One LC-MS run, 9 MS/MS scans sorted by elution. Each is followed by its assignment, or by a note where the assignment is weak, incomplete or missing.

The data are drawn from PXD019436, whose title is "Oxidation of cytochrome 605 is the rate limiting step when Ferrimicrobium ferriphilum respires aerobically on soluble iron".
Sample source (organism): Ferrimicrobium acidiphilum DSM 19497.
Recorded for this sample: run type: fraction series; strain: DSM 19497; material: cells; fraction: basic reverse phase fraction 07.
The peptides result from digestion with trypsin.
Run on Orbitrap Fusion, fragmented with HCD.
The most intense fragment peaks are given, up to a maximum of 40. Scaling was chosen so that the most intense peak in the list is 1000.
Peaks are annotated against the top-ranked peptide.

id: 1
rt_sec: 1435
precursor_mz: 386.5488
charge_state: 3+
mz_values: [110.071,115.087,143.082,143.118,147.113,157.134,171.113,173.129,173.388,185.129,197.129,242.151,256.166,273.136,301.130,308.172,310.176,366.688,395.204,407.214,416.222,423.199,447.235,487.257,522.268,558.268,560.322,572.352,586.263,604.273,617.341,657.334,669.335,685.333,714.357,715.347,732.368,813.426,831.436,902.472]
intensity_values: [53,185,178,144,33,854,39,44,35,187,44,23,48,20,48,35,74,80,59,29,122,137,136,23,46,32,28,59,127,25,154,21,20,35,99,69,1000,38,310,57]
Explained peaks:
147.113	y1
310.176	y2
447.235	y3
560.322	y4
617.341	y5
732.368	y6
366.688	y6++
831.436	y7
416.222	y7++
902.472	y8
487.257	y9++
185.129	b2
256.166	b3
715.347	y6-NH3
157.134	a2
115.087	internal AA-CO
143.082	internal AA
143.118	internal AV-CO
171.113	internal AV
242.151	internal AAV
273.136	internal HY-CO
301.130	internal HY
308.172	internal GLH
423.199	internal N(+0.98)GLH
110.071	Imm-H
Likeliest peptide: AIAAVN(+0.98)GLHYK - 99%
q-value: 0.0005
Protein match: Periplasmic binding protein domain-containing protein (FEAC_28220, A0A0D8FQN3)
Order not shown by the fragments: A1-I2

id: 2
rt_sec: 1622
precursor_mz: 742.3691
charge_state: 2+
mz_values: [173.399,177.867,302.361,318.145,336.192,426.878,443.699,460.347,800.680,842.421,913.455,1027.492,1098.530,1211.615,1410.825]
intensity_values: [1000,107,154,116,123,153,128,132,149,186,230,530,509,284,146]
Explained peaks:
842.421	y6
913.455	y7
1027.492	y8
1098.530	y9
1211.615	y10
Likeliest peptide: GSQLANANYNYIR - 90%
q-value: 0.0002
Protein match: Uncharacterized protein (FEAC_18960, A0A0D8FVY4)
Order not shown by the fragments: G1-Q3, N8-R13

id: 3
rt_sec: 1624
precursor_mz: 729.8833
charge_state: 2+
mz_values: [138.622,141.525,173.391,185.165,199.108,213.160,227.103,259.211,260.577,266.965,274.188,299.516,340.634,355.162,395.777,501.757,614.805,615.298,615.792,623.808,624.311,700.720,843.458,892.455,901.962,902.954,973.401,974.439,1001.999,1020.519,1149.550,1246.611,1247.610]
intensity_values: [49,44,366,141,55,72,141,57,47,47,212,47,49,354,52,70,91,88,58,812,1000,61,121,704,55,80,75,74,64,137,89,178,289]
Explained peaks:
274.188	y2
892.455	y8
1020.519	y9
1149.550	y10
1246.611	y11
623.808	y11++
213.160	b2
501.757	y9-H2O++
614.805	y11-H2O++
615.298	y11-NH3++
185.165	a2
199.108	internal PT
227.103	internal PE
355.162	internal PEQ
624.311	y11++ isotope
Likeliest peptide: VIPEQPTAAYDVR - 90%
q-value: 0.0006
Protein match: Putative propionyl-CoA carboxylase beta chain 5 (accD51, A0A0D8FYL5)
Order not shown by the fragments: V1-I2, P6-D11, V12-R13

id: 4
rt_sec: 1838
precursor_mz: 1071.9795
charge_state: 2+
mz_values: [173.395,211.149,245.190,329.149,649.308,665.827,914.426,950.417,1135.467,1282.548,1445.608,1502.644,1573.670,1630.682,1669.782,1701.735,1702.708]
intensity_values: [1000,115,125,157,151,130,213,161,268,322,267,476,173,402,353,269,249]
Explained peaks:
649.308	y6
950.417	y9
1135.467	y11
1282.548	y12
1445.608	y13
1502.644	y14
1573.670	y15
1630.682	y16
1701.735	y17
329.149	b4
Likeliest peptide: AAEGIAGAGYFNAGQ(+0.98)DC(+57.02)TAAAR - 55%; AAEGIAGAGYFN(+0.98)AGQDC(+57.02)TAAAR - 30%
Protein match: Gamma-aminobutyraldehyde dehydrogenase (prr, A0A0D8FY51)

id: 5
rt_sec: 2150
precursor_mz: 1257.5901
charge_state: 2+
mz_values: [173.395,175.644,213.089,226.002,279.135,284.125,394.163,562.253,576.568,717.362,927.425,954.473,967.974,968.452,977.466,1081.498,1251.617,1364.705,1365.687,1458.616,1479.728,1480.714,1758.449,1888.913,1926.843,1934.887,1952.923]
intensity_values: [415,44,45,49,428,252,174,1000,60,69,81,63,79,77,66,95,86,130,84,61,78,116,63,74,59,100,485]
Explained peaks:
279.135	y2
394.163	y3
562.253	y5
717.362	b7
1081.498	b11
1251.617	b13
1364.705	b14
1479.728	b15
927.425	b19++
1952.923	b20
1934.887	b20-H2O
967.974	b20-H2O++
968.452	b20-NH3++
213.089	internal DP
284.125	internal PAD
Likeliest peptide: KAIM(+15.99)DAASGGYGLIDGTDTVPADPY - 90%
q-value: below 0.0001
Protein match: Heme-binding protein A (hbpA, A0A0D8FTQ9)
Order not shown by the fragments: K1-A7, S8-Y11, G12-L13, G16-T19, P21-A22, P24-Y25

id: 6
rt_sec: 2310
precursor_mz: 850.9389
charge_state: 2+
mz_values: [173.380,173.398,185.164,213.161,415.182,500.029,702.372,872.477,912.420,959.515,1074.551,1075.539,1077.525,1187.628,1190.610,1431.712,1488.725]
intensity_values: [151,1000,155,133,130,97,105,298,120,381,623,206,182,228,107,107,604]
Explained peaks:
702.372	y6
872.477	y8
959.515	y9
1074.551	y10
1187.628	y11
1431.712	y13
1488.725	y14
213.161	b2
185.164	a2
415.182	internal IGDE
Likeliest peptide: VIGDEIDSGLDIDALR - 90%
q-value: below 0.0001
Protein match: Vegetative protein 296 (sufC2, A0A0D8FY49)
Order not shown by the fragments: V1-I2, D4-E5, G9-L10, D11-R16

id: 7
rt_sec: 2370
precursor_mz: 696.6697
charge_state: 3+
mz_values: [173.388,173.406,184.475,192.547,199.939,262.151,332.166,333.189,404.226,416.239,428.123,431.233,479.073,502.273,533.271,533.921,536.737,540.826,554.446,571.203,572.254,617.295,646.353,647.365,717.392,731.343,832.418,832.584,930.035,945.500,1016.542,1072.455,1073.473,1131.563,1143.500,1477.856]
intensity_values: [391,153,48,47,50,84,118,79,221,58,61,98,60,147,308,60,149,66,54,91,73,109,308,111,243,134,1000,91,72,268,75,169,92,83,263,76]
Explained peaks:
262.151	y2
333.189	y3
404.226	y4
533.271	y5
646.353	y6
717.392	y7
832.418	y8
945.500	y9
1016.542	y10
1131.563	y11
332.166	b3
431.233	b4
502.273	b5
617.295	b6
731.343	b8
1072.455	b11
1143.500	b12
Likeliest peptide: IAM(+15.99)VADGGPEDAIDALEAASR - 99%
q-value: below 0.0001
Protein match: Succinate-semialdehyde dehydrogenase [NADP(+)] GabD (gabD2, A0A0D8FTL2)
Order not shown by the fragments: I1-M3, P9-E10, S20-R21

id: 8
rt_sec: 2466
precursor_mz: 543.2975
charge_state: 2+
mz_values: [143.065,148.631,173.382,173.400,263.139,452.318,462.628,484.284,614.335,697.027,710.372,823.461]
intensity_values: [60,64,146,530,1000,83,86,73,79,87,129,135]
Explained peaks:
263.139	y2
484.284	b5
710.372	b7
823.461	b8
Likeliest peptide: VLAEAEPIPF - 75%

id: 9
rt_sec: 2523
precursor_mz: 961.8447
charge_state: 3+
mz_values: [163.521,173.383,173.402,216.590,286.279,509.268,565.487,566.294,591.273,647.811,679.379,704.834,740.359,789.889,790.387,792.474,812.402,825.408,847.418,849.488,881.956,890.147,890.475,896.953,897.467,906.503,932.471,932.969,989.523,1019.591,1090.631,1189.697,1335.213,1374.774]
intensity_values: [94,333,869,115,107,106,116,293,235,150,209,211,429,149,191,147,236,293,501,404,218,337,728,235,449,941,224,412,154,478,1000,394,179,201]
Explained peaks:
509.268	y5
566.294	y6
849.488	y9
906.503	y10
1019.591	y11
1090.631	y12
1189.697	y13
1374.774	y15
679.379	b6
847.418	b17++
896.953	b18++
932.471	b19++
932.969	b19++ isotope
Likeliest peptide: LTPPNRPGSAGM(+15.99)AELNAVALGGLLGSFAGK with an M+1 precursor - 50%; LTPPNRP(+15.99)GSAGMAELNAVALGGLLGSFAGK with an M+1 precursor - 35%
Protein match: Hydrolase (FEAC_13020, A0A0D8FV39)